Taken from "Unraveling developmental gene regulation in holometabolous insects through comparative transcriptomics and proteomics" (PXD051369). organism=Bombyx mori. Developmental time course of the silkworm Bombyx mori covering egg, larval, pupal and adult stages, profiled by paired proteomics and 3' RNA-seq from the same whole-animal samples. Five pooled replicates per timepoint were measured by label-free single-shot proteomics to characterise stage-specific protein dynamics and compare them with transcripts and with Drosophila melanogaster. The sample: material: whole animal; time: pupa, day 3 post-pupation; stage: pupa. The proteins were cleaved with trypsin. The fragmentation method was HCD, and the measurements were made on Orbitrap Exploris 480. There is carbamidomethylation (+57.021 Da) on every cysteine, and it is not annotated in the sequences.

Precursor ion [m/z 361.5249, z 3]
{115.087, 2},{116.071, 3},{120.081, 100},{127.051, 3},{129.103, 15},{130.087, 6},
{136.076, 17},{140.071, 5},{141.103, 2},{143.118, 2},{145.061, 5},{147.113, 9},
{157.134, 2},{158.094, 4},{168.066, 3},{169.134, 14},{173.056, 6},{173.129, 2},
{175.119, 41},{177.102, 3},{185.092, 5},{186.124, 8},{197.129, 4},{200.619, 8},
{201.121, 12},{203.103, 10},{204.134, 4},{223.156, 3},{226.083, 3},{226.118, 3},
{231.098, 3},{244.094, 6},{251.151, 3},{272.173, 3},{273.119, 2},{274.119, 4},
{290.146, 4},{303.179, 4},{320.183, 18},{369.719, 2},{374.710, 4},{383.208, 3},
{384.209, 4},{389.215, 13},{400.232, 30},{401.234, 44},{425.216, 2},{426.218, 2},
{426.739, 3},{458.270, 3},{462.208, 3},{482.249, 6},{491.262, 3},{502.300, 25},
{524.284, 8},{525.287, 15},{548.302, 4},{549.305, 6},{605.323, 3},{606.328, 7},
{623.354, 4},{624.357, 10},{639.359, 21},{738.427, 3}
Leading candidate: TENVHLVDR
Match confidence: almost certain, 99%
Mods: none; Calculated monoisotopic mass: 1081.5516 Da; Cleavages seen: 8 of 8; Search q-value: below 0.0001; Observed mass: 1081.553 Da; Order not fixed by the main ion series: none
Peak assignments: 175.119 [y1] | 502.300 [y4] | 639.359 [y5] | 320.183 [y5++] | 389.215 [y3] | 203.103 [a2] | 290.146 [y2] | 158.094 [y1-NH3] | 738.427 [y6] | 426.739 [y7++] | 231.098 [b2] | 491.262 [y8++] | 369.719 [y6++] | 273.119 [y2-NH3]